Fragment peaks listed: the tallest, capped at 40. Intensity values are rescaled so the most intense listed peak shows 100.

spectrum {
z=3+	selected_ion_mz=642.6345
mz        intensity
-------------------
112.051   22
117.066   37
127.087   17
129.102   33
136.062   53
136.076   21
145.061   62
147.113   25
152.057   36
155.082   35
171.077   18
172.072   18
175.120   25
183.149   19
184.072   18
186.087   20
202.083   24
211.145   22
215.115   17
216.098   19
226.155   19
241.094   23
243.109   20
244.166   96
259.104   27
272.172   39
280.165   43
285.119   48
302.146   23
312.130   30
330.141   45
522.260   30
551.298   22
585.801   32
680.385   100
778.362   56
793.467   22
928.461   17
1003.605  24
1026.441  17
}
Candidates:
1. SGGGAISQS(ph)PIIPNRS(ph)PK 95%
Modified residues: phosphorylation on S9 and phosphorylation on S16
Formula: C75H130N24O31P2
Order taken from the database: S1-G2, I6-S9, P10-I12, P13-S16
Labelled peaks:
  680.385 y6-H3PO4
  244.166 y2
  145.061 b2
  778.362 y6
  330.141 b5
  117.066 a2
  129.102 y1-H2O
  585.801 y10-H3PO4++
  312.130 b5-H2O
  259.104 b4
  147.113 y1
  202.083 b3
  1003.605 y9-H3PO4
  241.094 b4-H2O
  302.146 a5
  211.145 internal-PI
  793.467 y7-H3PO4
  551.298 y9++
  243.109 internal-GGGA
  186.087 internal-GGA
  226.155 y2-H2O
  216.098 internal-SQ
  183.149 internal-PI-CO
  172.072 internal-GGG
  184.072 b3-H2O

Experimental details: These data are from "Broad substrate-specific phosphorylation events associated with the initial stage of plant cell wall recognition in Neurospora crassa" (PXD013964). The sample was prepared from Neurospora crassa. Conditions of this sample: strain: FGSC 2489; genotype: wild type; medium: Vogel's salts, pre-grown on 2% sucrose; treatment: D-xylose; dose: 2 mM; time: 2 minute; extract: IMAC phosphopeptide enrichment. For these measurements the instrument was Q Exactive.